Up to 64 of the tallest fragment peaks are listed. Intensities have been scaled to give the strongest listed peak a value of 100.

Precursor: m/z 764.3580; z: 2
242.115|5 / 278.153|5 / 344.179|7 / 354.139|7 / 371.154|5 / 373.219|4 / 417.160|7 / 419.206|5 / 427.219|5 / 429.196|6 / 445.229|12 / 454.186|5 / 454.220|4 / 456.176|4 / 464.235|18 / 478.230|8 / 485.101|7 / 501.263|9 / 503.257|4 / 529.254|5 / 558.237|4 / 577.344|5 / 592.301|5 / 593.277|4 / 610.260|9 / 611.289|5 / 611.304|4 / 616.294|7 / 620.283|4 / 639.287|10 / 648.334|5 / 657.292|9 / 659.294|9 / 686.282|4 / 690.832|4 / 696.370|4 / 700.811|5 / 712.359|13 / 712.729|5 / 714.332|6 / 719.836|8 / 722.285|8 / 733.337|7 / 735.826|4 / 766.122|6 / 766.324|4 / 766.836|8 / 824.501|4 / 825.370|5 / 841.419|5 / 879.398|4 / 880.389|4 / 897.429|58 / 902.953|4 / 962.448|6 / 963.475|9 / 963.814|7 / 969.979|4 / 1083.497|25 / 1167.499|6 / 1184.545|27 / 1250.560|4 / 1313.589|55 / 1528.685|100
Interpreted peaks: 897.43 y7, 1313.59 y11, 1184.55 y10, 1083.50 y9, 464.24 y3, 712.36 y5, 445.23 b4, 657.29 y11²⁺, 417.16 int. ETGE, 344.18 b3, 1167.50 y10-NH3, 278.15 y2, 427.22 b4-H2O, 880.39 y7-NH3, 1250.56 b11, 611.30 y4
Best hit: TIETGEGQTFWMK
Confidence: secure, 99%
Close rivals: n/a
Molecular formula: C68H102N16O22S
Precursor mass error: -4.0 ppm
Bonds covered: 8 of 12
Measured neutral mass: 1526.701 Da

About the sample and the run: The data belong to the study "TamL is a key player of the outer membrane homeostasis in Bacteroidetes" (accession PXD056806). Taxonomy: Flavobacterium johnsoniae. Experimental condition: medium: CYE medium. The peptides come from proteins digested with trypsin. The mass spectrometer used for acquisition was timsTOF Pro.